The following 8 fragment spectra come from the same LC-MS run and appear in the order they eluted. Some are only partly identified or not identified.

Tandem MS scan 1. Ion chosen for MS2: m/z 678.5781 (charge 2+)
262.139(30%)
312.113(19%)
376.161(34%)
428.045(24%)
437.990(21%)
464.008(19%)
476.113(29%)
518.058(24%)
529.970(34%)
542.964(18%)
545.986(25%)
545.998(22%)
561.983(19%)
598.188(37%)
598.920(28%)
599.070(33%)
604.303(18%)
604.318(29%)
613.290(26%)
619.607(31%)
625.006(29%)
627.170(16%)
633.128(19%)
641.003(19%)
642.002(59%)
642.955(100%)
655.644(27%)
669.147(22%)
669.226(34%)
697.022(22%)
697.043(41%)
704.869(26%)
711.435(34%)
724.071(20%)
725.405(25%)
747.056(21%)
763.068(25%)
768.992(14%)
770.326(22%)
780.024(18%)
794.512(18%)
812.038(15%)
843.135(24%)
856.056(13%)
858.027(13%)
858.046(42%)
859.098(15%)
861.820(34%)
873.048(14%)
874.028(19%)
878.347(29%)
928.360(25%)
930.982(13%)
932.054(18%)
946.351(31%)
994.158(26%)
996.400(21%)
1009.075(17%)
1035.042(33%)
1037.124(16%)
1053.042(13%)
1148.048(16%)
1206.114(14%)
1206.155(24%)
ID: unassigned
Observed mass: 1355.142 Da

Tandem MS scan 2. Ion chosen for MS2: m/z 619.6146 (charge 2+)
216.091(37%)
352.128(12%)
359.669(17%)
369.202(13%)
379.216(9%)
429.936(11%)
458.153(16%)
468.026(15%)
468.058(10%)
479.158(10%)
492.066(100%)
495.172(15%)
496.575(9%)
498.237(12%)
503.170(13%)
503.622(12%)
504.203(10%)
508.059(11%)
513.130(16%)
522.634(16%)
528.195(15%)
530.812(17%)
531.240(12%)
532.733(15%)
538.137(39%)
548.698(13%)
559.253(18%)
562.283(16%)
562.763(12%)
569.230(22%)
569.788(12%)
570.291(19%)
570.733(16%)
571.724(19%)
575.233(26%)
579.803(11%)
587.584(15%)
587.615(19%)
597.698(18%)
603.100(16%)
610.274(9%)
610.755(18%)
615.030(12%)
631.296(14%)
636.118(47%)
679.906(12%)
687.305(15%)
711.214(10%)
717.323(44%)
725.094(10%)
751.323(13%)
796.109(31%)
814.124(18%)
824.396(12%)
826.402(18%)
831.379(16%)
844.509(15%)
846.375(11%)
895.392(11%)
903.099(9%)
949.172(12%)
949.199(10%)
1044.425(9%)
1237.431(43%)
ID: unknown
Observed mass: 1237.215 Da

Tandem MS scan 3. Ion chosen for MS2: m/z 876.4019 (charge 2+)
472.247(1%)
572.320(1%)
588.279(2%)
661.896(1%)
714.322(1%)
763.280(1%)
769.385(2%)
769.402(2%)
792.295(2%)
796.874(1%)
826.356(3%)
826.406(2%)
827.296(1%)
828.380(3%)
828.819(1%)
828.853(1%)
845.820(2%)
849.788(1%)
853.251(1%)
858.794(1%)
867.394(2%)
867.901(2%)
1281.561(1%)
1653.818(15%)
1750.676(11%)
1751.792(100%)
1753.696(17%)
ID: no confident match
Observed mass: 1750.789 Da

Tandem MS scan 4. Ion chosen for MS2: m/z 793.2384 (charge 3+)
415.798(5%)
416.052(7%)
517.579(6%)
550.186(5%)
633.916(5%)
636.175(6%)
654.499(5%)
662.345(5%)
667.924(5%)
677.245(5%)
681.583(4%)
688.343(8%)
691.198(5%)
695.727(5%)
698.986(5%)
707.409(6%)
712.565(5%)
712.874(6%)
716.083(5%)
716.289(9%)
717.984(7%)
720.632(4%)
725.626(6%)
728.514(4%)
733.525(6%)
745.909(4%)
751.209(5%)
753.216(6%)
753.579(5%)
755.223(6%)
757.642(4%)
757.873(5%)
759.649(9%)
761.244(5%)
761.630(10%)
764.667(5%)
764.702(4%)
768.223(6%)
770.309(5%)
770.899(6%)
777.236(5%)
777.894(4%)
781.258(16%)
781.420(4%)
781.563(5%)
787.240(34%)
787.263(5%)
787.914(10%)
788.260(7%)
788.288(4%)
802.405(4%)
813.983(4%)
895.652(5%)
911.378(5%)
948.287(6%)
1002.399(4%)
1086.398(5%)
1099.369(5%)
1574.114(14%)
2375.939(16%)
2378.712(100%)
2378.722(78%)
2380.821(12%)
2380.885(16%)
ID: unknown
Observed mass: 2376.693 Da

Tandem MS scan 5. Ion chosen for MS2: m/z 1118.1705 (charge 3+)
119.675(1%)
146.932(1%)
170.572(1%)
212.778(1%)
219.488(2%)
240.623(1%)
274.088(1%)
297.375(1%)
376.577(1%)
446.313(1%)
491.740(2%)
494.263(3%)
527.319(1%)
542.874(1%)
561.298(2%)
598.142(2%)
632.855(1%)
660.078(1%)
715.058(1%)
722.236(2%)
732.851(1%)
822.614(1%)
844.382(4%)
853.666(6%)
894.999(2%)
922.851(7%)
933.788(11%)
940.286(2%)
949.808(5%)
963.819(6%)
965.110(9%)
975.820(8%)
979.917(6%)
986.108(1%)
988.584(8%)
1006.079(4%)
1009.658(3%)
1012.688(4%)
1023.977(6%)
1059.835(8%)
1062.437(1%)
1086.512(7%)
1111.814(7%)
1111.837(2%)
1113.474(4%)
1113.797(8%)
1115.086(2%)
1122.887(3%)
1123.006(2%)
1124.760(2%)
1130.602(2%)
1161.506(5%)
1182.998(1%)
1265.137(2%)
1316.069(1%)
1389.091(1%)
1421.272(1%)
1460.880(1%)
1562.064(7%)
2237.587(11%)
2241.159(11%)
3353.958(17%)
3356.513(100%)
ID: unidentified
Observed mass: 3351.490 Da

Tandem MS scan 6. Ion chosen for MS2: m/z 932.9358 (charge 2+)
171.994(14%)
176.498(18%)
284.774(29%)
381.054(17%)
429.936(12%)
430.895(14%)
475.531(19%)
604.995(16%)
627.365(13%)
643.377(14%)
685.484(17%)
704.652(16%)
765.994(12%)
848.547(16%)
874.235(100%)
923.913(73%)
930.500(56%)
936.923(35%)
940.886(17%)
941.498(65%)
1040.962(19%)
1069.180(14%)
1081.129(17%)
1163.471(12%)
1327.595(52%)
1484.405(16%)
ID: no confident match
Observed mass: 1863.857 Da

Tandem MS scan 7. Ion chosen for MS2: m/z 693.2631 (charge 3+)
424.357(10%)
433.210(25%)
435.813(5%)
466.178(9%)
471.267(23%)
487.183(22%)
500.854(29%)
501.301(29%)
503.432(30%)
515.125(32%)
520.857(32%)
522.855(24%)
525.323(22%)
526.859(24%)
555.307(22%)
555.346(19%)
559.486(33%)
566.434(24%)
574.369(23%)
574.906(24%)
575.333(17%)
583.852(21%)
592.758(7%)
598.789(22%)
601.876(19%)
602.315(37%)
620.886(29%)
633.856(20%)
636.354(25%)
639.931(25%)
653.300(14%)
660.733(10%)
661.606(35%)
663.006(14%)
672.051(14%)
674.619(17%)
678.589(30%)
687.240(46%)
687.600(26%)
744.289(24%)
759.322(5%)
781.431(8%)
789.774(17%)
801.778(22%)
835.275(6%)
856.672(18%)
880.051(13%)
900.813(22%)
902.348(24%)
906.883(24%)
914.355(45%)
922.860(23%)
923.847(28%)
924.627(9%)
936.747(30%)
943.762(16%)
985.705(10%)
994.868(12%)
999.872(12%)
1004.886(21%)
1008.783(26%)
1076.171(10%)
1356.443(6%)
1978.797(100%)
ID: not identified
Observed mass: 2076.767 Da

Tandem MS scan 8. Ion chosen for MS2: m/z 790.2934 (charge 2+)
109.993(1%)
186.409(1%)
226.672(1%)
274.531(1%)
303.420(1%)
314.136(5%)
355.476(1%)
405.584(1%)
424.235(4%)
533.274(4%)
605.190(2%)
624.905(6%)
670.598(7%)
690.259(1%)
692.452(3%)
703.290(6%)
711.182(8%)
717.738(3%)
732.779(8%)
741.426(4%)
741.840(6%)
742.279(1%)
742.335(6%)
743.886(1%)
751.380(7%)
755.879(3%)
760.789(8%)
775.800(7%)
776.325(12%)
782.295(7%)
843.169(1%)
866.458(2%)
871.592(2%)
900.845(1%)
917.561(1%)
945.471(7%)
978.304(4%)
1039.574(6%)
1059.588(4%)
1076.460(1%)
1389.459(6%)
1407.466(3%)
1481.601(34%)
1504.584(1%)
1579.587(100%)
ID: unknown
Observed mass: 1578.572 Da

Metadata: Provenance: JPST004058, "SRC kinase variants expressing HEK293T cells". The sample originates from Homo sapiens. Recorded for this sample: strain: HEK293T; material: cell lysate; extract: TiO2 phosphopeptide enrichment. Digestion was done with trypsin.